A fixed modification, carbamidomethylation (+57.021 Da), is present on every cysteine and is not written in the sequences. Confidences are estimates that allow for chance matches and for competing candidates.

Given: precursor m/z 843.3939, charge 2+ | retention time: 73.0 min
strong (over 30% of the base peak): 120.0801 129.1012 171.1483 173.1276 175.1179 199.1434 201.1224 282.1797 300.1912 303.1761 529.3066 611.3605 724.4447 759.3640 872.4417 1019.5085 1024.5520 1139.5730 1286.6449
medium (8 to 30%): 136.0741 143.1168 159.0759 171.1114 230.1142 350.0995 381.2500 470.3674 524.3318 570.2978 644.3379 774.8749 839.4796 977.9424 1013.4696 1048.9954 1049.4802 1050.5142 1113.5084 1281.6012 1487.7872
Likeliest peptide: VASM[+15.9949]DFFLDDASPVR, probability 99%
Modifications: oxidation on M4
Formula: C74H112N18O25S
Theoretical neutral mass: 1684.7767 Da
Intensity explained: 27%
Bond coverage: 8 of 14
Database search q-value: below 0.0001
From protein: Iron-sulfur cluster carrier protein (NITMOv2_0339, A0A0K2G844)
Taxon: Nitrospira moscoviensis
Neutral mass: 1684.773 Da
Peak labels:
175.1179 y1
529.3066 y5
644.3379 y6
759.3640 y7
872.4417 y8
1019.5085 y9
1281.6012 y11
171.1114 b2
143.1168 a2
350.0995 int. SM[+15.9949]D
120.0801 Imm-F
Probable second peptide in the scan: VVTVFDGQDLSHVLR [z=2] - b2 199.1434, b3 300.1912, y5 611.3605, y6 724.4447, y9 1024.5520, y10 1139.5730, y11 1286.6449

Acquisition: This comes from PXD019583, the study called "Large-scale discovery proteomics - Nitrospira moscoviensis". Sample origin: Nitrospira moscoviensis. Sample details: run type: fraction series; strain: M-1; genome: NZ_CP011801.1; material: cells; medium: NOB mineral salts medium with nitrite; setting: membrane bioreactor, steady state; extract: soluble protein fraction, high pH reversed-phase fractionated; fraction: high pH fraction 6. The digestion used trypsin. The spectra were recorded on Q Exactive.